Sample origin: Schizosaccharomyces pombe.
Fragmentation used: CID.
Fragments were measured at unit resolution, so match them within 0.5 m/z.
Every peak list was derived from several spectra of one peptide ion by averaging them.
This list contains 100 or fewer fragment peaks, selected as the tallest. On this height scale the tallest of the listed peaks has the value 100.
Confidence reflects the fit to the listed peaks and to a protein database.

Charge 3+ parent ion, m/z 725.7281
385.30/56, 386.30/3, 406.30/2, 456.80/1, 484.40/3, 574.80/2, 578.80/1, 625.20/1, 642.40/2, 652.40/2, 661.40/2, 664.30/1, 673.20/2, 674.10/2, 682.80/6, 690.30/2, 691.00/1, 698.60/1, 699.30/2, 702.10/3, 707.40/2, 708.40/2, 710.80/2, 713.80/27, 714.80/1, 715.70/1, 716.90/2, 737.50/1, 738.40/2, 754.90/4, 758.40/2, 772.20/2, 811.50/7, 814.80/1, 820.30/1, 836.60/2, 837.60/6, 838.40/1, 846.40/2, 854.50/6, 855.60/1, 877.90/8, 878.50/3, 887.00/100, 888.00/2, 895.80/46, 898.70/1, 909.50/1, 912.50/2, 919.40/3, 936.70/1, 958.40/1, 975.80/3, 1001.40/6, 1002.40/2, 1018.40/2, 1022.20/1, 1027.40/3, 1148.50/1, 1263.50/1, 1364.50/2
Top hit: QLTDALIVFFDTPETVPLR - very high, 99%
Calculated mass: 2174.1623 Da | Backbone bonds with an ion: 7 of 18 | Organism: Schizosaccharomyces pombe | Stretches of unproven order: Q1-L6, D11-T12, P13-T15, P17-R19
What each peak is: 385.30 is y3; 386.30 is y3 13C; 406.30 is y7^2; 484.40 is y4; 642.40 is b6; 652.40 is y11-18^2; 674.10 is b12-18^2; 682.80 is b12^2; 702.10 is y12-18^2; 710.80 is y12^2; 811.50 is y7; 846.40 is b15^2; 854.50 is b8; 855.60 is b8 13C; 887.00 is b16-18^2; 895.80 is b16^2; 1027.40 is y9